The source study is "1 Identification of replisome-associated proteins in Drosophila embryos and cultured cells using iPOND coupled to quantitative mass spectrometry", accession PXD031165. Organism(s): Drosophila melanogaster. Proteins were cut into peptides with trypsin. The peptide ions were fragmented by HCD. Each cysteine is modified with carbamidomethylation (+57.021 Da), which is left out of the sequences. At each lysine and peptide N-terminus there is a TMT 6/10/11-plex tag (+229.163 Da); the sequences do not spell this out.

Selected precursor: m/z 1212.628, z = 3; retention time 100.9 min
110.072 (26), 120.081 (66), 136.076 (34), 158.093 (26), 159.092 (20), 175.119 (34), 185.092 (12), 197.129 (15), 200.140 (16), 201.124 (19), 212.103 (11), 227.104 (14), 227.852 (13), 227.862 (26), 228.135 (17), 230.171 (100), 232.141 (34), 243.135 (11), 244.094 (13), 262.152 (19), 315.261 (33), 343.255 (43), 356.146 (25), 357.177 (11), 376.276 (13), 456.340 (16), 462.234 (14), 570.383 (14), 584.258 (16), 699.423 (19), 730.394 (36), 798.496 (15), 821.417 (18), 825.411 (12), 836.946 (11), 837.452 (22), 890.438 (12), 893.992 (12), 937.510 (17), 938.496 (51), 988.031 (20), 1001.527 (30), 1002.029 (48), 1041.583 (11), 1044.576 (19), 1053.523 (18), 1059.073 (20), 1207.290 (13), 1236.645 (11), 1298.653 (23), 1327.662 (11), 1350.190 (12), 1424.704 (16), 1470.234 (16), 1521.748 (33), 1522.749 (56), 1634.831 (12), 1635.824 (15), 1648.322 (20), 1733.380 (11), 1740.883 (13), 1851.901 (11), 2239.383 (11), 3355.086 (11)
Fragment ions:
230.171	tag ion
120.081	immonium F
1522.749	y13+ 13C
938.496	y8+
1002.029	b15++ 13C
343.255	b1+
730.394	b10++
136.076	immonium Y
175.119	y1+
232.141	y2+
1521.748	y13+
315.261	a1+
1001.527	b15++
158.093	y1-NH3+
356.146	internal PEE
837.452	b12++ 13C
201.124	internal IS
699.423	b4+
1053.523	y9+
228.135	internal LN
200.140	internal LN-CO
584.258	internal PEEID
456.340	b2+
1424.704	y12+
798.496	b5+
1635.824	y14+ 13C
570.383	b3+
227.104	internal PE
244.094	internal NE
825.411	y7+
1634.831	y14+
1041.583	b7+
836.946	b12++
243.135	internal EL
357.177	internal LNE
ID: ILNEVQDRFDVNISELPEEIDLSTYIEGR - near certain, 99%
PTMs: only the fixed ones | Molecular formula: C157[13C]4H256N39[15N]O55 | Calculated mass: 3634.8569 Da | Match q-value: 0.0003 | Protein: ATP-dependent RNA helicase WM6 (Hel25E, Q27268) | Protein positions: 396-424 | Species: Drosophila melanogaster | Order taken from the database: Q6-D7, R8-D10, V11-N12, I13-E15, E18-I20, S23-E27